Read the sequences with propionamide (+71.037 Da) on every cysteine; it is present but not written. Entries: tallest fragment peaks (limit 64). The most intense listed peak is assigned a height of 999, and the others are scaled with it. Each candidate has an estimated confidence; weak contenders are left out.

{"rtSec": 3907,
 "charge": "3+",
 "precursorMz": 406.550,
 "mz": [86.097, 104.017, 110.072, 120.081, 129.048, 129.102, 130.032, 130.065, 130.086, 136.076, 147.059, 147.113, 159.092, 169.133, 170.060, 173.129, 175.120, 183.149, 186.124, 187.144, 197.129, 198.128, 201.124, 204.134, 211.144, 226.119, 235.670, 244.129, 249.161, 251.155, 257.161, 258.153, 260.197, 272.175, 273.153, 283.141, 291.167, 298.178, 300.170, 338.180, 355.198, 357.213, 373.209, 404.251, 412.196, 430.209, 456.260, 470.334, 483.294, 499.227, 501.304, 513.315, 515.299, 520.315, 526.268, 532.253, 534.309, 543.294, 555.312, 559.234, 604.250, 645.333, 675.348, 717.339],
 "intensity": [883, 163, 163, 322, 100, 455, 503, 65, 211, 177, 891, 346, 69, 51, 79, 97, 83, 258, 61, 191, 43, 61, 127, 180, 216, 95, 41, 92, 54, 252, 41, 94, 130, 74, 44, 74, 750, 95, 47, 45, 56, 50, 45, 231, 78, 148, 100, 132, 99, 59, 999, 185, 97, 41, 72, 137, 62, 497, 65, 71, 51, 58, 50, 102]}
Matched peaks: imm(L/I) (86.10), y1-18 (129.10), y1-17 (130.09), y1 (147.11), imm(W) (159.09), int. LS-28 (173.13), int. PL-28 (183.15), y2-18 (186.12), int. LS (201.12), y2 (204.13), int. PL (211.14), b2-18 (226.12), b2 (244.13), y5^2+ (251.16), int. WL-28 (272.18), y3-18 (273.15), y3 (291.17), int. PLS (298.18), int. WL (300.17), y6^2+ (338.18), int. PLSG (355.20), y4 (404.25), b3-18 (412.20), b3 (430.21), y5-18 (483.29), y5 (501.30), a4 (515.30), b4-17 (526.27), b4 (543.29), y6 (675.35), b5 (717.34)
Possible peptides:
1. DKWLCPLSGK, probability 0.99
Modifications: only the fixed ones
Backbone bonds with an ion: 8 of 9
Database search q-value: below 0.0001
Protein match: Serrate RNA effector molecule homolog (SRRT, Q9BXP5)
Position in protein: 711-720
Taxon: Homo sapiens
Precursor neutral mass: 1216.628 Da
Order taken from the database: D1-K2

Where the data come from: The specimen is from Homo sapiens. Digestion: trypsin. The instrument was Q Exactive HF, and the fragmentation method was HCD.